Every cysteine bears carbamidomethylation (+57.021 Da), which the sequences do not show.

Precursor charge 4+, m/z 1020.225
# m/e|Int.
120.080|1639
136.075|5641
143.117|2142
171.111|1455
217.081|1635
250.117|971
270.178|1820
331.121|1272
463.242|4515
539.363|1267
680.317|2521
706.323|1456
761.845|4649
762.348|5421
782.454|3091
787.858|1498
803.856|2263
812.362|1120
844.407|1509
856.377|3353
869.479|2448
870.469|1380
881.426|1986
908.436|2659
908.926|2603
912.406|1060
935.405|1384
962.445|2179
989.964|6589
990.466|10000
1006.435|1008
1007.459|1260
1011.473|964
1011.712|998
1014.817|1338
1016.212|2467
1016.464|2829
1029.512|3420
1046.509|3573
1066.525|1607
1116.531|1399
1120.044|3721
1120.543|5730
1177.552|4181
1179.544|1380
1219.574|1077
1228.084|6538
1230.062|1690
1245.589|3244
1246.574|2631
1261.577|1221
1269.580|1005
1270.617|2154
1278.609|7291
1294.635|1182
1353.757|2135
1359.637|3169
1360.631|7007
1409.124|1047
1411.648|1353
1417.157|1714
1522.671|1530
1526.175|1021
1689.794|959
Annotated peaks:
- F immonium, 120.080
- Y immonium, 136.075
- a2, 143.117
- b2, 171.111
- internal ES, 217.081
- b3, 270.178
- internal NES, 331.121
- y3, 463.242
- b5, 539.363
- b12++, 680.317
- y12++, 706.323
- b13++, 761.845
- b13++ isotope, 762.348
- b7, 782.454
- y13++, 787.858
- b14-NH3++, 803.856
- b14++, 812.362
- y14++, 844.407
- b8, 869.479
- y7, 881.426
- y15++, 908.436
- y16++, 989.964
- y16++ isotope, 990.466
- b9, 1029.512
- y17++, 1046.509
- b10, 1116.531
- y18++, 1120.044
- y18++ isotope, 1120.543
- y19++, 1177.552
- y20-NH3++, 1219.574
- y20++, 1228.084
- b11, 1245.589
- y21-H2O++, 1269.580
- y21++, 1278.609
- b12, 1359.637
- y12, 1411.648
- y23++, 1417.157
- b13, 1522.671
- b26-H2O++, 1526.175
Likeliest peptide: GLVLRNESCSENYTTDFIYQLYSEEGKGVFDCRK (confident)
Calculated mass: 4076.8884 Da
Share of listed intensity explained: 72%
From protein: ATP-dependent 6-phosphofructokinase, platelet type (PFKP, Q01813)
Residues: 633-666
Species: Homo sapiens
Residues the ladder does not order: G1-L2, L4-R5, N6-E7, S23-K27, G28-D31, C32-K34

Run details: The sample is from Homo sapiens. Sample details: extract: whole proteome; method: triplex SILAC (light/medium/heavy), basic reversed-phase fractionation, Q Exactive; silac mix: light lenalidomide 1 uM, medium lenalidomide 10 uM, heavy DMSO; fraction: 18. Digestion: trypsin. Fragmentation mode: HCD.